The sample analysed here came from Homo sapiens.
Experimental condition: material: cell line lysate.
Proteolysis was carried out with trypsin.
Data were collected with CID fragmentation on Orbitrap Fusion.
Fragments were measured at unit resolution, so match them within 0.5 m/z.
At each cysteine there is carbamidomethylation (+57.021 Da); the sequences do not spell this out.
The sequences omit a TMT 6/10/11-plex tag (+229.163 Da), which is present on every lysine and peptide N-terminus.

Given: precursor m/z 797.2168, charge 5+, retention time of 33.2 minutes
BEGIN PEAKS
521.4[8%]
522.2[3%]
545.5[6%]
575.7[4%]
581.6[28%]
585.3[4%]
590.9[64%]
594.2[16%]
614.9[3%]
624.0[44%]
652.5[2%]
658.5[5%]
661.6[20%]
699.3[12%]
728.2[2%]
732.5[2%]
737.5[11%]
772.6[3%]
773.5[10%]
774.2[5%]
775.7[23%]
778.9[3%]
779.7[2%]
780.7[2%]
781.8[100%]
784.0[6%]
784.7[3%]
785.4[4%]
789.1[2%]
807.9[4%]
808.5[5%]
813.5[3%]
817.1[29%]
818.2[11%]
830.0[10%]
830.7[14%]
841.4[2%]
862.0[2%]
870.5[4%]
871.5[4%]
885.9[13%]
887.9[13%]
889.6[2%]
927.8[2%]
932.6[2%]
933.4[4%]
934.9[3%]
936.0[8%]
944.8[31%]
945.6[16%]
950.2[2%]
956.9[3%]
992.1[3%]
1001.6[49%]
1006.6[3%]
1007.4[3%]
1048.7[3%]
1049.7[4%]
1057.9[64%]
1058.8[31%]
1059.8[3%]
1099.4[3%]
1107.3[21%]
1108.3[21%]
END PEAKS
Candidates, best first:
1. KGEREEMQDAHVILNDITEECRPPSSLITR | 99%
Mods: only the fixed ones
Formula: C162[13C]8H283N47[15N]2O56S2
Calculated monoisotopic mass: 3981.0454 Da
Precursor mass error: +0.6 ppm
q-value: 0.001
Observed mass: 3981.048 Da
Residues whose order the peaks leave open: K1-D9, I17-R22, P23-R30
Peak identities: [(870.5, "y8"), (830.0, "y14++"), (887.9, "y15++"), (944.8, "y16++"), (1057.9, "y18++"), (1107.3, "y19++"), (781.8, "b9++"), (817.1, "b10++"), (885.9, "b11++"), (775.7, "b16+++"), (594.2, "b6++ or y10++"), (773.5, "y7 or b3")]